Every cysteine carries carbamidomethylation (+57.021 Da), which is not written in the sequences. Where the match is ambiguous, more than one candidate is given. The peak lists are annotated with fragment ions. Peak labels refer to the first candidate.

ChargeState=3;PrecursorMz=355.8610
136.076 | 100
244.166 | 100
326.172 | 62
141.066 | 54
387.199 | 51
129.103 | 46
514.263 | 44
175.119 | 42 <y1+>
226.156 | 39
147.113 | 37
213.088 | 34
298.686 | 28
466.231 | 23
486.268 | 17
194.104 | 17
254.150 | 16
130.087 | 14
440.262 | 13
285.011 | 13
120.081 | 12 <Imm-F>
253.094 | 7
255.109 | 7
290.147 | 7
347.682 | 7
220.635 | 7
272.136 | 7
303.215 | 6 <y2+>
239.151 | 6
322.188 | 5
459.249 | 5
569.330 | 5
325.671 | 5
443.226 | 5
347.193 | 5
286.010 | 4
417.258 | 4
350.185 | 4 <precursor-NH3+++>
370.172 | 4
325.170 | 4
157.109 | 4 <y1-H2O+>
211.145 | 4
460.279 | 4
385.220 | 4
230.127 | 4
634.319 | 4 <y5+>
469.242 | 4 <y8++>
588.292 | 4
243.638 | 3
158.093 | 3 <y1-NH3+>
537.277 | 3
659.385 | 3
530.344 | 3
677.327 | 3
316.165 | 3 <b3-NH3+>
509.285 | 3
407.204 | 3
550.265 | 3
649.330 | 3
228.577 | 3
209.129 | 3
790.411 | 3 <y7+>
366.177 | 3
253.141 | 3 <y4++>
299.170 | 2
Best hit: KFGVESDKR, probability 90%
Modifications: none; Monoisotopic mass: 1064.5615 Da; Error: -0.3 ppm; Intensity explained: 9%; Bond coverage: 6 of 8; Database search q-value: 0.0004; Protein match: Pericentriolar material 1 protein (PCM1, Q15154); Residues: 51-59; Neutral mass: 1064.561 Da

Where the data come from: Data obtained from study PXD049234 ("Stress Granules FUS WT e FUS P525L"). The sample analysed here came from Homo sapiens. The study characterises the protein content of stress granules in a neural human cell model carrying wild-type FUS or the ALS-linked FUS P525L mutant. Stress granules induced by arsenite were immunoprecipitated through GFP-tagged G3BP1, with beads-only controls, in triplicate. Recorded for this sample: material: stress granule immunoprecipitate; genotype: FUS P525L; treatment: anti-GFP pull-down (GFP-G3BP1); stress: sodium arsenite 0.5 mM. Protein cleavage by trypsin. Acquisition details: instrument Orbitrap Exploris 480, fragmentation HCD.